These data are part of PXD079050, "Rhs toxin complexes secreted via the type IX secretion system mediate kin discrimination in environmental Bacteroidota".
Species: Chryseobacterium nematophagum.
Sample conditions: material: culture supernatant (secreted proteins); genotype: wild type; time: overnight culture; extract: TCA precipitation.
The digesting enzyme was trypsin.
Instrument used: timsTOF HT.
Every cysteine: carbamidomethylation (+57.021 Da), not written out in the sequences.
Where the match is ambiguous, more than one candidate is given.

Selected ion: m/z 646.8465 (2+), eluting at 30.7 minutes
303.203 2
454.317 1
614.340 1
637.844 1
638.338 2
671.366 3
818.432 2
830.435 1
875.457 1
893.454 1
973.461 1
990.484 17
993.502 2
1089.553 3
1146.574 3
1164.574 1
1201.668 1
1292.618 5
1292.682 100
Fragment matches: y3 = 303.20, b4 = 454.32, b5 = 614.34, b6 = 671.37, b7 = 818.43, b8 = 875.46, b9 = 990.48, b10 = 1089.55, b11 = 1146.57, b9-NH3 = 973.46, parent-H2O^2 = 637.84, parent = 1292.68
Leading candidate: RVVVCGFGDVGK [confident]
Modified residues: only the fixed ones; Molecular formula: C56H93N17O16S; Error: +6.0 ppm; Backbone bonds with an ion: 8 of 11; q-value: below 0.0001; Source protein: Adenosylhomocysteinase (ahcY, A0A3M7TG64); Location: 220-231; Organism: Chryseobacterium nematophagum; Precursor neutral mass: 1291.678 Da; Order taken from the database: R1-V4